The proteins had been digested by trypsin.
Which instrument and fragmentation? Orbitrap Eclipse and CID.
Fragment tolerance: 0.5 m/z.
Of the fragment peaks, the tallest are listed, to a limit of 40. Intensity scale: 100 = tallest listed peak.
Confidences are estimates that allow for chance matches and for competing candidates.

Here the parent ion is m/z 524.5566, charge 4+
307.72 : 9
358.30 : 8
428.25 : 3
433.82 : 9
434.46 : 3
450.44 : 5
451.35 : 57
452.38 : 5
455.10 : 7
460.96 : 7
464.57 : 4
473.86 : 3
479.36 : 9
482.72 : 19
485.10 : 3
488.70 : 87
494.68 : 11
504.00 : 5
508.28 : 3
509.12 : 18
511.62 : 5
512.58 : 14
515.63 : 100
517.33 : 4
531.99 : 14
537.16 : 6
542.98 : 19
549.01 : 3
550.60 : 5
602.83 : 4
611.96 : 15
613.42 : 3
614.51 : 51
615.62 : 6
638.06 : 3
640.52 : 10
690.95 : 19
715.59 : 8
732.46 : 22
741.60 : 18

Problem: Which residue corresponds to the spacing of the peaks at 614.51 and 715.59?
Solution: Spacing 101.08 -> threonine (T), residue mass 101.05.

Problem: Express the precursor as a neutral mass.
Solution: That works out to 2094.197 Da: (m/z − 1.00728) × 4.

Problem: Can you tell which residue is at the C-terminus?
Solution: K, that is, lysine.

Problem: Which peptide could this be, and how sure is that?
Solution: (tmtpro)-EK(tmtpro)PVC(cam)GTTYK(tmtpro) (prob. 99%)

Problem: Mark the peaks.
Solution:
  307.72 y2(2+)
  433.82 b2(2+)
  451.35 y1
  452.38 y1 M+1
  482.72 b3(2+)
  517.33 y6(2+)
  531.99 b4(2+)
  611.96 b5(2+)
  614.51 y2
  640.52 b6(2+)
  690.95 b7(2+)
  715.59 y3
  732.46 b8-H2O(2+)
  741.60 b8(2+)

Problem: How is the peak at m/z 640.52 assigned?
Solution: The peak at m/z 640.52 belongs to b6(2+), i.e. the first 6 residues (EKPVCG), charge 2+.